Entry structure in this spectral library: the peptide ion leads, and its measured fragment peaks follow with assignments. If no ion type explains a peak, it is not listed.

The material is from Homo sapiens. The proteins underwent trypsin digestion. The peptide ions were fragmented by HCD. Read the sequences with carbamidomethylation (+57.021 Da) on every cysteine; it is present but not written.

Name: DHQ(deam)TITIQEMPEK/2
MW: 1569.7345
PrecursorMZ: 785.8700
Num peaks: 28
129.102 36 y1-H2O
130.086 13 y1-NH3
147.113 21 y1
199.107 10 int. PE-CO
225.098 17 a2
227.102 18 int. PE
253.093 100 b2
258.144 12 y2-H2O
364.124 14 b3-H2O
373.208 68 y3
382.135 42 b3
465.170 27 b4-H2O
483.183 25 b4
504.251 22 y4
578.255 20 b5-H2O
596.267 11 b5
633.286 14 y5
679.303 14 b6-H2O
697.322 12 b6
761.353 15 y6
776.868 19 precursor-H2O++
792.387 11 b7-H2O
874.427 11 y7
975.484 33 y8
1067.486 11 b9
1088.574 17 y9
1189.612 31 y10
1318.654 25 y11
ID confidence: 99%

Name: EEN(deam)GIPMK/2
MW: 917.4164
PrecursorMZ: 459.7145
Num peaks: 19
129.102 9 y1-H2O
130.086 5 y1-NH3
147.113 16 y1
201.105 9 int. PM-CO
229.100 10 int. PM
231.097 12 a2
241.082 21 b2-H2O
259.092 3 b2
278.153 12 y2
330.672 3 y6++
357.194 3 y3-H2O
375.206 100 y3
413.129 22 b4-H2O
488.289 5 y4
526.213 2 b5-H2O
545.312 8 y5
643.314 2 y6-NH3
660.337 38 y6
789.376 2 y7
ID confidence: 99%